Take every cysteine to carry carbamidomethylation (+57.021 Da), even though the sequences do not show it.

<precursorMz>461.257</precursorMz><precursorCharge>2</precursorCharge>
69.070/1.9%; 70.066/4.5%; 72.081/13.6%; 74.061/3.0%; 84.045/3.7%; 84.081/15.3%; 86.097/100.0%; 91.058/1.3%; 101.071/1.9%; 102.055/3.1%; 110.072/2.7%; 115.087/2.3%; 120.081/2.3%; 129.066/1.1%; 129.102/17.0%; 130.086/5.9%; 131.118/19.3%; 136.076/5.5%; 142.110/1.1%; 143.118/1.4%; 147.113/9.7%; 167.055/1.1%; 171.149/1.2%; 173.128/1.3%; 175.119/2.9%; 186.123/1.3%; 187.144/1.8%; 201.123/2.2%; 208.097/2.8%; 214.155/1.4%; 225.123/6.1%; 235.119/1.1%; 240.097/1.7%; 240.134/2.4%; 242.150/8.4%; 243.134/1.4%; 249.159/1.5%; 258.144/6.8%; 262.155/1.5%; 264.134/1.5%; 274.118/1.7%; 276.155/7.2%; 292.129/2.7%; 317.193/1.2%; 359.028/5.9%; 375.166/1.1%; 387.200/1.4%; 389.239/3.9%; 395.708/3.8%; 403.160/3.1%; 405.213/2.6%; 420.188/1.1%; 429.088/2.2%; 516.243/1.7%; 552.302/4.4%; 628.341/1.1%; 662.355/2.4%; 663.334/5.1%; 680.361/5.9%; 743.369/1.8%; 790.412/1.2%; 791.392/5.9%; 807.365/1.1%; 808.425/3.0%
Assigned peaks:
84.045: imm E-H2O
84.081: imm K-NH3
86.097: imm L/I
101.071: imm Q
102.055: imm E
129.102: y1-H2O
130.086: y1-NH3
136.076: imm Y
147.113: y1
214.155: a2
225.123: b2-NH3
242.150: b2
243.134: int. IE
258.144: y2-H2O
264.134: int. QY-CO
276.155: y2
292.129: int. QY
389.239: y3
395.708: y6-H2O++
405.213: int. QYI
420.188: int. QQY
516.243: b4-NH3
552.302: y4
628.341: b5-H2O
662.355: y5-H2O
663.334: y5-NH3
680.361: y5
790.412: y6-H2O
791.392: y6-NH3
808.425: y6
Potential peptides:
- LQQYIEK - 99%
Mods: none | Elemental formula: C42H68N10O13 | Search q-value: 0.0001 | Observed mass: 920.499 Da

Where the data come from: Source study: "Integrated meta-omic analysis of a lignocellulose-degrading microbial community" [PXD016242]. The protein sample was treated with trypsin for digestion. Mass spectrometer Q Exactive, fragmentation HCD.